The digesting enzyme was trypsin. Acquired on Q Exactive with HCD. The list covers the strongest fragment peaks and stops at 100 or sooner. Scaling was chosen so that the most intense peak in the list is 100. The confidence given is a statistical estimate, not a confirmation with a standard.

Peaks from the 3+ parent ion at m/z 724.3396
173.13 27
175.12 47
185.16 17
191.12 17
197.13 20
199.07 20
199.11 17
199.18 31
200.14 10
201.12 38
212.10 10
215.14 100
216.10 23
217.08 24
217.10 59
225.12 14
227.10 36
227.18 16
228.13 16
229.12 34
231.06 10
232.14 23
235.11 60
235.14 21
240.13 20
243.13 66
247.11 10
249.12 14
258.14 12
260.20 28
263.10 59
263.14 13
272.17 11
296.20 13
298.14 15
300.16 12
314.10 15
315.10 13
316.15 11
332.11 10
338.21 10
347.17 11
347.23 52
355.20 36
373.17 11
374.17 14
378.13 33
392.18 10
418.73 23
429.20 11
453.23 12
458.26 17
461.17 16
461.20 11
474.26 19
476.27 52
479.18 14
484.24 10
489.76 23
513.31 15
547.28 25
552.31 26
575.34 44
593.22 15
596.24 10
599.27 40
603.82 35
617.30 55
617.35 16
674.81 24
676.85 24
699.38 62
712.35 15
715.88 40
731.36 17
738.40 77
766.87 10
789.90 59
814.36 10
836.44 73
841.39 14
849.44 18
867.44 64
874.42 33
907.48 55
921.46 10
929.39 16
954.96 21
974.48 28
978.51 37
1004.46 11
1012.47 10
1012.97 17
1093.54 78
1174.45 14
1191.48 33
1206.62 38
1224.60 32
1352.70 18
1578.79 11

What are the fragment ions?
a2 (235.11), y2 (260.20), b2 (263.10), internal-VES-H2O (298.14), internal-DDT-H2O (314.10), internal-VES (316.15), internal-DDT (332.11), y3 (347.23), internal-PEK (355.20), internal-KED (373.17), internal-EYV-H2O (374.17), b3 (378.13), internal-EYV (392.18), y4-H2O (458.26), b4-H2O (461.17), y4 (476.27), b4 (479.18), internal-PEKE (484.24), y5 (575.34), b5 (593.22), b10^2 (596.24), internal-PEKED (599.27), y11^2 (676.85), internal-PEKEDI (712.35), y6 (738.40), y13^2 (789.90), y7-H2O (849.44), y7 (867.44), y16^2 (954.96), y17^2 (1012.47), y17^2 iso1 (1012.97), b10-NH3 (1174.45), b10 (1191.48), y10 (1224.60), y11 (1352.70), y13 (1578.79)

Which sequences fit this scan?
FDDTNPEKEDIEYVESIK
Confidence in the match: 0.99

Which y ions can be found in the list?
y2, y3, y4, y5, y6, y7, y10, y11, y13, y16 and y17.

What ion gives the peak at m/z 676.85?
For m/z 676.85, the assignment is y11^2: the last 11 residues (KEDIEYVESIK), charge 2+.

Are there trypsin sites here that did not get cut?
1 missed: after K8.